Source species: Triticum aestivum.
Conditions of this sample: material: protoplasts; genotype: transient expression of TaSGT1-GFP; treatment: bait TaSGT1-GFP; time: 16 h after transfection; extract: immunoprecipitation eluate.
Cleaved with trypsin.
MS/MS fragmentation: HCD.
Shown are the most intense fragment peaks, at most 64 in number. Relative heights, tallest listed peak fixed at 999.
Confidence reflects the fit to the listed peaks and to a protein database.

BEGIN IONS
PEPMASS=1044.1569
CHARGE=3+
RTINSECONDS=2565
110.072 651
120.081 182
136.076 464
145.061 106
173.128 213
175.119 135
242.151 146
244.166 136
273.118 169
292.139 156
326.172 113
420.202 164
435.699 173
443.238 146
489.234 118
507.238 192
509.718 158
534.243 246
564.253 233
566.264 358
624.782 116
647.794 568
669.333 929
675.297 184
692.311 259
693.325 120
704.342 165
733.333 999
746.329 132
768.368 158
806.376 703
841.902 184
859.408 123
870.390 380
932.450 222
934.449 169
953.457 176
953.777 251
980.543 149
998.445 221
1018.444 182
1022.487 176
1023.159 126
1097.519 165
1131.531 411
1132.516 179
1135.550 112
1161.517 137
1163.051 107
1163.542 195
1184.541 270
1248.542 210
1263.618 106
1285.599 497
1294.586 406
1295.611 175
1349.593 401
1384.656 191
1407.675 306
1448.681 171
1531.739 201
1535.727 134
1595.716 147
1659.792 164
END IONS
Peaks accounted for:
ion	m/z
y1 +R	175.119
y4 +GQM[Oxidation]	507.238
y6 +PE	733.333
y7 +H	870.390
y7++	435.699
y8 +Q	998.445
y9 +Y	1161.517
y10 +S	1248.542
y10++	624.782
y11 +T	1349.593
y11++	675.297
y12 +V	1448.681
y13 +F	1595.716
y19++	1163.051
y24+++	953.457
b2 +SG	145.061
b3 +Q	273.118
b6 +PGH	564.253
b7 +Q	692.311
b10 +NPD	1018.444
b10++	509.718
b11 +L	1131.531
b11++	566.264
b12 +Y	1294.586
b12++	647.794
b13 +I	1407.675
b13++	704.342
b14 +Q	1535.727
b14++	768.368
b15++ +F	841.902
y4-CH4SO	443.238
y6-CH4SO	669.333
y8-CH4SO	934.449
y9-CH4SO	1097.519
y10-CH4SO	1184.541
y11-CH4SO	1285.599
y12-CH4SO	1384.656
y13-CH4SO	1531.739
y14-CH4SO	1659.792
internal IQ	242.151
internal PGH	292.139
internal PDL	326.172
internal QPGH	420.202
internal PDLY	489.234
internal PGHQN	534.243
immonium H	110.072
immonium F	120.081
immonium Y	136.076
Peptide call: SGQPGHQNPDLYIQFVTSYQHPEGQM[Oxidation]R (99%)
Modified residues: oxidation on M26
Mass error: +4.0 ppm
Bond coverage: 19 of 26
Precursor neutral mass: 3129.449 Da